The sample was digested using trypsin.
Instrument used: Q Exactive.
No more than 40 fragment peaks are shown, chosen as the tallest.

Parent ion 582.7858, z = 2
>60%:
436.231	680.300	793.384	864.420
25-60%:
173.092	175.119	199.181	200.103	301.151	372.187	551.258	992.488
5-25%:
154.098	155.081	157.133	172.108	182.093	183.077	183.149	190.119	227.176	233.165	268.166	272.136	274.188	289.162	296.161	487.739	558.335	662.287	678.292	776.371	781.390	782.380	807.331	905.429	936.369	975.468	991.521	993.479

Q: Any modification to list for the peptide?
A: No modifications to list.

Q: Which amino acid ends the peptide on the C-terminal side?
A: That is arginine (R).

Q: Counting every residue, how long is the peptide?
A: The peptide has 10 residues.

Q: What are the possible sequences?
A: TAQAIEDFNR
Match probability: 99%

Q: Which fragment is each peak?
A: b2-H2O 155.081, int. AQ-CO 172.108, b2 173.092, y1 175.119, int. AQ 200.103, y2-NH3 272.136, y2 289.162, b3 301.151, b4 372.187, y3 436.231, y8-H2O++ 487.739, y4 551.258, y5-H2O 662.287, y5 680.300, y6 793.384, y7 864.420, y8 992.488

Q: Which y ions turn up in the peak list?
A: y1, y2, y3, y4, y5, y6, y7 and y8.

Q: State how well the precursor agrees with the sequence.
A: By calculation the m/z is 582.7858, which means an error of 0.0 ppm.

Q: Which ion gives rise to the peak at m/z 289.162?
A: m/z: 289.162 | Ion: y2 | Description: the last 2 residues (NR), charge 1+

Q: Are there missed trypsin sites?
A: No, none.